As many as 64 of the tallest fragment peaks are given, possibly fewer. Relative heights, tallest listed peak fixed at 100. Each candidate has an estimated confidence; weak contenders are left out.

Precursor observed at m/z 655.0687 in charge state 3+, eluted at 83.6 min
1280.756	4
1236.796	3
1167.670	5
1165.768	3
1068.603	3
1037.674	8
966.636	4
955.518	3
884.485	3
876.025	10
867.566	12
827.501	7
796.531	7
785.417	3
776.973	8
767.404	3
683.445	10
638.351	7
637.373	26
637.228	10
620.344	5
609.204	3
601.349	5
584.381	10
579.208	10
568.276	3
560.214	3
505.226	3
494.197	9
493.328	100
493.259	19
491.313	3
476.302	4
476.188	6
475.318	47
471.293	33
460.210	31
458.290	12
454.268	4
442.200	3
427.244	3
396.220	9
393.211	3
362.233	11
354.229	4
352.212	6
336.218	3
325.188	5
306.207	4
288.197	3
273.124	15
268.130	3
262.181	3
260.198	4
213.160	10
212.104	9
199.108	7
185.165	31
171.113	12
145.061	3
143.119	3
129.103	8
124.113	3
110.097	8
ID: IVPTSTGAAKAVALVLPNLK
Certainty: 99%
PTMs: none; Error: -1.8 ppm; Intensity explained: 31%; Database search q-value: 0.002; Precursor neutral mass: 1962.184 Da; Peptide ends: one end was not made by the enzyme; Order taken from the database: I1-V2, S5-A8, P17-N18, L19-K20
Annotation:
260.198 y2
471.293 y4
584.381 y5
683.445 y6
796.531 y7
867.566 y8
966.636 y9
1037.674 y10
1165.768 y11
1236.796 y12
776.973 y16 2+
827.501 y17 2+
876.025 y18 2+
213.160 b2
1167.670 b13
1280.756 b14
129.103 y1-H2O
454.268 y4-NH3
638.351 b7-H2O
185.165 a2
325.188 internal LPN

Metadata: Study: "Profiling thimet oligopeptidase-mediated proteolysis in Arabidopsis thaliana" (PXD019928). The sample is from Arabidopsis thaliana. Sample details: strain: Col-0; material: leaf (rosette); time: 6 weeks; extract: TCA/acetone extract, SCX peptide enrichment. Protease: trypsin. The mass spectrometer was Q Exactive HF-X.